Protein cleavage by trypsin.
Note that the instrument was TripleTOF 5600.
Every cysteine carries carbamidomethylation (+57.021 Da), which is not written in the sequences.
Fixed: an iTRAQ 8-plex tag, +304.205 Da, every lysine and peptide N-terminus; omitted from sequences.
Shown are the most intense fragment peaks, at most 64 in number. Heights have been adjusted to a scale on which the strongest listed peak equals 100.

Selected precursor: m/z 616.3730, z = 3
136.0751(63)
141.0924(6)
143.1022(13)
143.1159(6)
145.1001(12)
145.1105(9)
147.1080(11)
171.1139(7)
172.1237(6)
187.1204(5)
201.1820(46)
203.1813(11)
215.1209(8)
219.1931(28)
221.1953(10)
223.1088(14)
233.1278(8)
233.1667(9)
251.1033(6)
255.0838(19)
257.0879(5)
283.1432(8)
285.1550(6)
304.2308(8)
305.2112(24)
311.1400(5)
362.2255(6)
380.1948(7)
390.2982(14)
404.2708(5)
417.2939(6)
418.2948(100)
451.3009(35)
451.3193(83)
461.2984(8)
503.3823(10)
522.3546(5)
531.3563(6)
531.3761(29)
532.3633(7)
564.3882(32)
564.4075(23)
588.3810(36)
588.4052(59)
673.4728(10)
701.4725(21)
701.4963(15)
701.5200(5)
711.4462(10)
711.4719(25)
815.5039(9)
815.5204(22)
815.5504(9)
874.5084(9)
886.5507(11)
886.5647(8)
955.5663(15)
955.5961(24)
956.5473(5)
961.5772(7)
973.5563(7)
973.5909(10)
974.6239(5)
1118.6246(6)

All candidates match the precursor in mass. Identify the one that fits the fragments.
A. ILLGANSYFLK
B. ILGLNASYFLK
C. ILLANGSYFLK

B, that is, ILGLNASYFLK.

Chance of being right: 99%
Fragment annotation: [(451.3193, "y1 +K"), (564.4075, "y2 +L"), (711.4719, "y3 +F"), (961.5772, "y5 +SY"), (418.2948, "b1 +I"), (531.3761, "b2 +L"), (588.4052, "b3 +G"), (701.4963, "b4 +L"), (815.5204, "b5 +N"), (886.5647, "b6 +A"), (973.5909, "b7 +S"), (955.5961, "b7-H2O"), (390.2982, "a1"), (503.3823, "a2"), (171.1139, "int(LG)"), (223.1088, "int(SY-CO)"), (251.1033, "int(SY)"), (283.1432, "int(YF-CO)"), (285.1550, "int(GLN)"), (311.1400, "int(YF)"), (136.0751, "Imm-Y"), (305.2112, "whole tag")]